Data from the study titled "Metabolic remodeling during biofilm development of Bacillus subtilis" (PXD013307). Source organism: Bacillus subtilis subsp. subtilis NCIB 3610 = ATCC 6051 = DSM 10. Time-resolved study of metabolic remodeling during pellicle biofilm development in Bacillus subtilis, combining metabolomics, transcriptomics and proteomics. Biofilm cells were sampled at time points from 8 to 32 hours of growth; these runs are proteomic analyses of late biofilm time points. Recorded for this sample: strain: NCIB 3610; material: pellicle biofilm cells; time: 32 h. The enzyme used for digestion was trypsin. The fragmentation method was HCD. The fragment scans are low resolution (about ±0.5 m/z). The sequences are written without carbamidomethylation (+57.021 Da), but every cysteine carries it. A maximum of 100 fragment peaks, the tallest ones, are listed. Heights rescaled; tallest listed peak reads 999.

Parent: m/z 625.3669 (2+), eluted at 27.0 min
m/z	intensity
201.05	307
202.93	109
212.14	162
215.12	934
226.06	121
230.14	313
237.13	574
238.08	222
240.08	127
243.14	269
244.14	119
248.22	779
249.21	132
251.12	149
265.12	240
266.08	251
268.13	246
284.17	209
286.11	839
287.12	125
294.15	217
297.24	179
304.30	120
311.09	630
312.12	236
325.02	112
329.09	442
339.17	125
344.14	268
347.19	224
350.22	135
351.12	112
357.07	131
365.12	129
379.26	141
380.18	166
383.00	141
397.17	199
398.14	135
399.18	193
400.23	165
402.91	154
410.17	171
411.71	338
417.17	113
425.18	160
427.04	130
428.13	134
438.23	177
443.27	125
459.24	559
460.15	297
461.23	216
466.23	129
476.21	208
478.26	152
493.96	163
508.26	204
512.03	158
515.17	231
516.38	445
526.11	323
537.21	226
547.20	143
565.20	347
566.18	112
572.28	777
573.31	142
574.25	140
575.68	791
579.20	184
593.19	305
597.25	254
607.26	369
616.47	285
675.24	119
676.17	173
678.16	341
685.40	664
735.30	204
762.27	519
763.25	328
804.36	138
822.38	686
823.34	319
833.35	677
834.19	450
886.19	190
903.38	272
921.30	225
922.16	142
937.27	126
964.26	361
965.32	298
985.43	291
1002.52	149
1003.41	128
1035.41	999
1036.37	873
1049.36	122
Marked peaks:
575.68 y11^2
248.22 y2
572.28 y6
822.38 y8
685.40 y7
311.09 b3-H2O
329.09 b3
565.20 b5
678.16 b6
411.71 y8^2
823.34 y8+i
201.05 b2
985.43 b10-NH3
616.47 p-H2O^2
903.38 b9
515.17 y5
537.21 a5
347.19 y3
735.30 b7
410.17 b4-H2O
1002.52 b10
547.20 b5-H2O
573.31 y6+i
804.36 y8-H2O or a8
428.13 b4
566.18 b5+i
Rank 1: VTQVHLGPAVTK
Probability: 99%
Mods: none | Precursor mass error: +0.2 ppm | Cleavages seen: 9 of 11 | Protein: DNA translocase SpoIIIE (spoIIIE, P21458) | Location: 357-368 | Taxon: Bacillus subtilis | Residues the ladder does not order: P8-A9, T11-K12